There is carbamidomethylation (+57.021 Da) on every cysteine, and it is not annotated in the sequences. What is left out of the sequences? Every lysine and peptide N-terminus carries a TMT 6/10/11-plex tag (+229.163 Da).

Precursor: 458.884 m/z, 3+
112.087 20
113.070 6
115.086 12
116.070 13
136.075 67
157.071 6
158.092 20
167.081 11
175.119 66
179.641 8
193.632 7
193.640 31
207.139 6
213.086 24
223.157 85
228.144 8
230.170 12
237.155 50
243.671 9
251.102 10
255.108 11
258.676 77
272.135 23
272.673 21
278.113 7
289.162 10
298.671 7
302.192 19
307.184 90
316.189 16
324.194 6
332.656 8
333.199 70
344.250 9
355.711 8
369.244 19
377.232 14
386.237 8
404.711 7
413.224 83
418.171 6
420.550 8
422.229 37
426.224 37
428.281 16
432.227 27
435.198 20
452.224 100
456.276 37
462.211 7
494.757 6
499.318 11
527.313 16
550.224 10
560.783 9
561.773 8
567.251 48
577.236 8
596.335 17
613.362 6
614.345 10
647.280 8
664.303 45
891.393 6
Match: RSAS(ph)PDYNR
Posterior probability: 99%
Molecular formula: C51[13C]4H89N17[15N]O21P | Intensity explained: 60% | Bonds covered: 8 of 8 | Protein: E3 ubiquitin-protein ligase TRIP12 (TRIP12, Q14669) | Protein's organism: Homo sapiens
Marked peaks:
112.087,imm. R-17
136.075,imm. Y
158.092,y1-17
175.119,y1
193.640,b1^2+
213.086,int PD
230.170,tag ion
237.155,b2^2+
272.135,y2-17
272.673,b3^2+
278.113,int YN
289.162,y2
307.184,b4-98^2+
332.656,y5^2+
355.711,b5-98^2+
413.224,b6-98^2+
426.224,p-98^3+
435.198,y3-17
452.224,y3
456.276,b2-17
462.211,b6^2+
494.757,b7-98^2+
527.313,b3-17
550.224,y4-17
567.251,y4
613.362,b4-98
647.280,y5-17
664.303,y5
891.393,y8-98

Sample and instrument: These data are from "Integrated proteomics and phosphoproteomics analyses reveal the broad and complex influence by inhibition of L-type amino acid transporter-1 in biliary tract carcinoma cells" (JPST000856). The sample was taken from Homo sapiens. Sample conditions: strain: HuCCT1; material: biliary tract cancer cells; extract: IMAC phosphopeptide enrichment. Enzyme: trypsin. Source instrument: Q Exactive.